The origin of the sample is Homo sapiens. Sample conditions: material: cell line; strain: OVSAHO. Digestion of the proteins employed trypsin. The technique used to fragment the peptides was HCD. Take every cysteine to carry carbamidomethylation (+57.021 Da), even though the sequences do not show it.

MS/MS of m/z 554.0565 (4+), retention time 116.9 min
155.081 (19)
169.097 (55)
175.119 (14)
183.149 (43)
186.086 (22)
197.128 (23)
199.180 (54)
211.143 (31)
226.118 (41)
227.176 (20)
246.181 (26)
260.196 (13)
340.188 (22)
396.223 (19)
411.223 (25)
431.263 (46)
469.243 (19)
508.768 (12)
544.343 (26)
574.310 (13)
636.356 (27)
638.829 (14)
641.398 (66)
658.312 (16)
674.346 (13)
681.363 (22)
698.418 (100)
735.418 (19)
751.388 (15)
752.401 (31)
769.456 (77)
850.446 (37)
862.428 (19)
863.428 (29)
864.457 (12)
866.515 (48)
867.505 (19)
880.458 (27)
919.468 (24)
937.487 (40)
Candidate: QRLTHVDSPLEAPAGPLGQVK (99%)
Modified residues: none | Elemental formula: C97H161N29O30 | Calculated monoisotopic mass: 2212.1964 Da | Bonds covered: 13 of 20
Annotation: [(246.181, "y2+"), (431.263, "y4+"), (544.343, "y5+"), (641.398, "y6+"), (698.418, "y7+"), (769.456, "y8+"), (866.515, "y9+"), (636.356, "b5+"), (735.418, "b6+"), (850.446, "b7+"), (937.487, "b8+"), (469.243, "b8++"), (574.310, "b10++"), (638.829, "b11++"), (674.346, "b12++"), (919.468, "b8-H2O+"), (508.768, "b9-H2O++"), (155.081, "int(GP)"), (169.097, "int(AP)"), (183.149, "int(PL-CO)"), (186.086, "int(GQ)"), (211.143, "int(PL)"), (226.118, "int(PAG)"), (340.188, "int(PLE)"), (396.223, "int(PLGQ)"), (411.223, "int(PLEA)")]